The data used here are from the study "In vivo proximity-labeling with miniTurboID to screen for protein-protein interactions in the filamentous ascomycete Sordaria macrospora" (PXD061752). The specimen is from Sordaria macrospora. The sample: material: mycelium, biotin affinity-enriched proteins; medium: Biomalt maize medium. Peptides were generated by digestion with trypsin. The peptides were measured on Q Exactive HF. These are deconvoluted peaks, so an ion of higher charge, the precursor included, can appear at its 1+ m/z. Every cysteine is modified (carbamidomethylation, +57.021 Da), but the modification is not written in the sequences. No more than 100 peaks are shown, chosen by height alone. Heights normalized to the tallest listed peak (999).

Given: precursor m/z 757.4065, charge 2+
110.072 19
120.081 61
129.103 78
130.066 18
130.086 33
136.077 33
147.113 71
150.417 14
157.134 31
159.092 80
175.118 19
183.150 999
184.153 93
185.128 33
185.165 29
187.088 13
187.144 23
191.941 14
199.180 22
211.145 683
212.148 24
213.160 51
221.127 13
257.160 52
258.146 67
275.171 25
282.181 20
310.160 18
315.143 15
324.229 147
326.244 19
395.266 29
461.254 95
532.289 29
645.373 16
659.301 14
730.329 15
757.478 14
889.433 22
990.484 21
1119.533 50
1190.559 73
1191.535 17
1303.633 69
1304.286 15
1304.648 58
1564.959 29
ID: PIIAETDELAWQK
Certainty: 90%
Modifications: none
Theoretical neutral mass: 1512.7824 Da
Mass error: +10.6 ppm
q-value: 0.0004
From protein: Luciferase-like domain-containing protein (SMACR_04110, A0A8S8ZDT1)
Residues: 233-245
Organism: Sordaria macrospora
Neutral mass: 1512.798 Da
Order taken from the database: P1-I2, T6-E8
Annotation:
m/z 129.103: y1-H2O
m/z 130.086: y1-NH3
m/z 147.113: y1
m/z 157.134: internal IA-CO
m/z 159.092: imm W
m/z 183.150: a2
m/z 184.153: a2 isotope
m/z 185.128: internal IA
m/z 211.145: b2
m/z 212.148: b2 isotope
m/z 257.160: y2-H2O
m/z 258.146: y2-NH3
m/z 275.171: y2
m/z 315.143: internal WQ
m/z 324.229: b3
m/z 395.266: b4
m/z 461.254: y3
m/z 532.289: y4
m/z 645.373: y5
m/z 990.484: y8
m/z 1119.533: y9